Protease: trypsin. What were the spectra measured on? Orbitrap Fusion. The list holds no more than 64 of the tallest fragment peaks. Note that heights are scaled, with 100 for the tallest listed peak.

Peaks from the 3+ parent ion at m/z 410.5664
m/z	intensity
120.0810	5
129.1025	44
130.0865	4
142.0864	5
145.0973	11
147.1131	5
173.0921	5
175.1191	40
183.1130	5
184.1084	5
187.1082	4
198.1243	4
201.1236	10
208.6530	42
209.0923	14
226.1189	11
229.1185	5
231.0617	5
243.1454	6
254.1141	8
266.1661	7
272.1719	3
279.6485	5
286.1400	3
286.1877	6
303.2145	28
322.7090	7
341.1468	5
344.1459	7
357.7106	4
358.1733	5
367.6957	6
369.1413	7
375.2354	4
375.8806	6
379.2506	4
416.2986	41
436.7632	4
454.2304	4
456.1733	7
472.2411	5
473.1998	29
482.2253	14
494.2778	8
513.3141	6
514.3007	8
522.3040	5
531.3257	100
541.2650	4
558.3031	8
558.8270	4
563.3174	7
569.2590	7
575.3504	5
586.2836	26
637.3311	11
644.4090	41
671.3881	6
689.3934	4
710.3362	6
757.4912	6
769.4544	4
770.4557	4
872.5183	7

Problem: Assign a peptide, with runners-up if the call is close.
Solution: NKDDIIDLKR
Chance of being right: 99%

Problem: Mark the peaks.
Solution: 175.12 y1 +R; 303.21 y2 +K; 416.30 y3 +L; 208.65 y3++; 531.33 y4 +D; 266.17 y4++; 644.41 y5 +I; 322.71 y5++; 757.49 y6 +I; 379.25 y6++; 872.52 y7 +D; 436.76 y7++; 494.28 y8++ +D; 243.15 b2 +NK; 358.17 b3 +D; 473.20 b4 +D; 586.28 b5 +I; 286.19 y2-NH3; 513.31 y4-H2O; 514.30 y4-NH3; 226.12 b2-NH3; 341.15 b3-NH3; 456.17 b4-NH3; 569.26 b5-NH3; 201.12 internal DI-CO; 229.12 internal DI; 231.06 internal DD; 344.15 internal DDI; 472.24 internal KDDI

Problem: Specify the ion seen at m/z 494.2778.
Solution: At m/z 494.2778: y8++, corresponding to the last 8 residues (DDIIDLKR), charge 2+.

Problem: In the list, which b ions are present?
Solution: b2, b3, b4 and b5.

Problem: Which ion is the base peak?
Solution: Ion: y4. m/z: 531.3257. Corresponds to the last 4 residues (DLKR), charge 1+.